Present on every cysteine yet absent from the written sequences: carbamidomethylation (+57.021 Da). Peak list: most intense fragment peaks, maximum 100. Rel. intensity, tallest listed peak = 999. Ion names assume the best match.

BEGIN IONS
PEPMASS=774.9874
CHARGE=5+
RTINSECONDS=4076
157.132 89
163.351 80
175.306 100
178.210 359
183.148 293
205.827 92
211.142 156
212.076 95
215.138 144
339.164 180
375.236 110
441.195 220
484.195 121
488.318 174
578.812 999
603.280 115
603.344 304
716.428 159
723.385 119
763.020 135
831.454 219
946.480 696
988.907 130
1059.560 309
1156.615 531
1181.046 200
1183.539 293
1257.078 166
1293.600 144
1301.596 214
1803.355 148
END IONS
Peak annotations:
375.24 y3 +TVR
488.32 y4 +L
603.34 y5 +D
716.43 y6 +L
831.45 y7 +D
946.48 y8 +D
1059.56 y9 +I
1156.62 y10 +P
578.81 y10²⁺
1301.60 b25²⁺
339.16 b3-H2O
1183.54 b23-H2O²⁺
1257.08 b24-H2O²⁺
215.14 a2
183.15 int(LP-CO)
211.14 int(LP)
441.20 int(PIDD)
What it could be:
* ELNADSEHIEIGPSPAEADHIASFALPIDDLDLTVR: 90%
PTMs: none | Formula: C169H264N44O60 | Precursor error: +1.2 ppm | Share of listed intensity explained: 73% | Backbone bonds with an ion: 9 of 35 | Protein match: DNA-directed RNA polymerase subunit alpha (rpoA, A0QSL8)

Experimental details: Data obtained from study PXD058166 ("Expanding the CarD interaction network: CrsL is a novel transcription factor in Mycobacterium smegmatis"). organism=Mycolicibacterium smegmatis. Sample details: material: cells; genotype: CarD-FLAG; treatment: anhydrotetracycline induction; dose: 1 ng/mL anhydrotetracycline; time: exponential phase (6 h); medium: Middlebrook 7H9 with 0.2% glycerol and 0.05% Tween 80; extract: anti-FLAG immunoprecipitation eluate. Proteins were digested with trypsin. Recorded with HCD fragmentation (instrument: Orbitrap Fusion Lumos).